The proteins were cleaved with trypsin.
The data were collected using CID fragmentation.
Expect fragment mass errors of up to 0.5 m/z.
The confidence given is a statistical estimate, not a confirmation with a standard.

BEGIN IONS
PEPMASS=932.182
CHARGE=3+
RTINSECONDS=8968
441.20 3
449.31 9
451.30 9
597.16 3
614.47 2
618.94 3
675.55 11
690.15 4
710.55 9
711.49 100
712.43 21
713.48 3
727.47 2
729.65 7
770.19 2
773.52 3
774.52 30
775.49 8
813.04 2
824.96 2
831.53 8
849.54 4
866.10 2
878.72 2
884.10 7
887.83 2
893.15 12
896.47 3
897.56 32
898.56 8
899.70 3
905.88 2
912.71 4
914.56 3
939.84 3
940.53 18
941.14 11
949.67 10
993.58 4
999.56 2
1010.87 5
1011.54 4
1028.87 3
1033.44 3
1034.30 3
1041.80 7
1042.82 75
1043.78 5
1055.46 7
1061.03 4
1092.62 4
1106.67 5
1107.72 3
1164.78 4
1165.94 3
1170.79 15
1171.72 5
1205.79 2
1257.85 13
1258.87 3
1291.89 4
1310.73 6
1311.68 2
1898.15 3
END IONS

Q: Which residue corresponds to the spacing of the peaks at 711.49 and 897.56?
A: Here the gap is 186.07, a match for tryptophan (W) with its residue mass of 186.08.

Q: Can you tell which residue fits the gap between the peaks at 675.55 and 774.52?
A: It works out to 98.97, which fits valine (V) (residue mass 99.07).

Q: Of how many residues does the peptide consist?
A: The peptide has 19 residues.

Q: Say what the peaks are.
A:
* 451.30 = y1 +K[+304.2071]
* 614.47 = y2 +Y
* 711.49 = y3 +P
* 897.56 = y4 +W
* 449.31 = y4^2
* 813.04 = y11^2
* 675.55 = b3 +[+304.2071]-EQI
* 774.52 = b4 +V
* 831.53 = b5 +G
* 1041.80 = b7 +PL
* 1170.79 = b8 +E
* 1257.85 = b9 +S
* 727.47 = b11^2 +PV
* 849.54 = b13^2 +ED
* 893.15 = b14^2 +S
* 1898.15 = b15 +L
* 949.67 = b15^2
* 1042.82 = b16^2 +W
* 993.58 = y5-17
* 884.10 = b14-18^2
* 940.53 = b15-18^2
* 712.43 = y3+i
* 775.49 = b4+i
* 898.56 = y4+i
* 1171.72 = b8+i
* 1258.87 = b9+i

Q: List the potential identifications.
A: {"[+304.2071]-EQIVGPLESPVEDSLWPYK[+304.2071]": "secure"}

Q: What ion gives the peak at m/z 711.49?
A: m/z 711.49, ion y3, the last 3 residues (PYK), charge 1+.

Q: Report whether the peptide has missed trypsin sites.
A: Zero missed sites.

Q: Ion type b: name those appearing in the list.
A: b3, b4, b5, b7, b8, b9, b11, b13, b14, b15 and b16.

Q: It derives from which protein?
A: Deoxynucleoside triphosphate triphosphohydrolase SAMHD1 (SAMHD1, Q9Y3Z3), residues 270 to 288.